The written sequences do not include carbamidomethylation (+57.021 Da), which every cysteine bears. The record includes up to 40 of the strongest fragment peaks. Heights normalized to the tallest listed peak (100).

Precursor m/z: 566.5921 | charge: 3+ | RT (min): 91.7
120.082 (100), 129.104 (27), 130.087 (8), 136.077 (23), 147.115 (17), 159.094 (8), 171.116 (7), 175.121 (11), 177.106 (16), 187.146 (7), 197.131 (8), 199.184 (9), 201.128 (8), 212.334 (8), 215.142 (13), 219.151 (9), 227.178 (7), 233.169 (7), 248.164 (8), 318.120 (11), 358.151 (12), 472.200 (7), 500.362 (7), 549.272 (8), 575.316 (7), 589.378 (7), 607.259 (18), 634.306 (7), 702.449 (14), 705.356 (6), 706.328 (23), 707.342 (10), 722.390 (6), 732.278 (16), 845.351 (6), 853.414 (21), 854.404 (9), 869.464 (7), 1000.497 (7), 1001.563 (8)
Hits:
- MQDPMEIFVDDETK, 0.90
Molecular formula: C72H112N16O27S2
Monoisotopic mass: 1696.7324 Da
Mass error: +13.0 ppm
Bonds covered: 6 of 13
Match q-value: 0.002
Protein's organism: Homo sapiens
Observed mass: 1696.754 Da
Residues whose order the peaks leave open: M1-E6, D10-E12
Fragment ions: y1 147.115 | y2 248.164 | y5 607.259 | y6 706.328 | y7 853.414 | b6 732.278 | b7 845.351 | y1-18 129.104 | y1-17 130.087 | imm F 120.082

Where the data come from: Organism(s): Homo sapiens. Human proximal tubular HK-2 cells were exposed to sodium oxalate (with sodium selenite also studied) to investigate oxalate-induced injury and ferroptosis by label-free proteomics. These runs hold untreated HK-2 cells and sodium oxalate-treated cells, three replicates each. Protein digestion was performed with trypsin. Measured on Q Exactive (HCD).